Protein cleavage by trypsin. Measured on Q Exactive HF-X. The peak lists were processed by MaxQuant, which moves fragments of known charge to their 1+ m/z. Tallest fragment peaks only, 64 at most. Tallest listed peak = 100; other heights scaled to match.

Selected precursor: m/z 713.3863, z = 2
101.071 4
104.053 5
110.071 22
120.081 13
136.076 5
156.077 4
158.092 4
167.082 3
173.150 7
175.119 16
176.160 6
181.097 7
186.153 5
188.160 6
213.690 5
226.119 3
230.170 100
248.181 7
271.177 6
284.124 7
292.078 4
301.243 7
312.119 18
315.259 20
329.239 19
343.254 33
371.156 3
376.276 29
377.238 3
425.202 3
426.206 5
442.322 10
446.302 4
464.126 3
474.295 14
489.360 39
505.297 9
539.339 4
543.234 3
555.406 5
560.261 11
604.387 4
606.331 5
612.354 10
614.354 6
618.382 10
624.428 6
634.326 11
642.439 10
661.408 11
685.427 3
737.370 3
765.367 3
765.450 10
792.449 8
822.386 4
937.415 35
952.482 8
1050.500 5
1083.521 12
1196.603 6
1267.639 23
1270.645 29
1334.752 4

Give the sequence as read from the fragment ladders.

The precursor sits at m/z 713.3863 with charge 2+, so the neutral mass is 1424.758 Da.

y series, C-terminal end first, starting from the mass of water plus a proton (19.018):
y1 376.276: +357.258 = K(+229.16)
y2 489.360: +113.084 = L/I
y3 604.387: +115.027 = D
y4 661.408: +57.021 = G
y5 792.449: +131.041 = M
y6 952.482: +160.033 = C(+57.02)
y7 1083.521: +131.039 = M
From the final y ion to the whole peptide (MH+): 342.24 = L/I with the terminal +229.16

Starting from a proton (1.007), the b series reads from the N-terminus:
b1 343.254: +342.247 = L/I with the terminal +229.16
b2 474.295: +131.041 = M
b3 634.326: +160.031 = C(+57.02)
b4 765.367: +131.041 = M
b5 822.386: +57.019 = G
b6 937.415: +115.029 = D
b7 1050.500: +113.085 = L/I
(MH+ - H2O) less the final b ion: 357.25 = K(+229.16)

Match: (tmt)-LMC(cam)MGDIK(tmt), calculated mass 1424.760 Da. Note that the steps do not separate L from I.

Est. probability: 0.99
Peak annotations: 104.053 [imm M]; 230.170 [tag ion]; 315.259 [a1]; 343.254 [b1]; 376.276 [y1]; 446.302 [a2]; 464.126 [internal C(cam)MGD]; 474.295 [b2]; 489.360 [y2]; 604.387 [y3]; 606.331 [a3]; 634.326 [b3]; 661.408 [y4]; 737.370 [a4]; 765.367 [b4]; 792.449 [y5]; 822.386 [b5]; 937.415 [b6]; 952.482 [y6]; 1050.500 [b7]; 1083.521 [y7]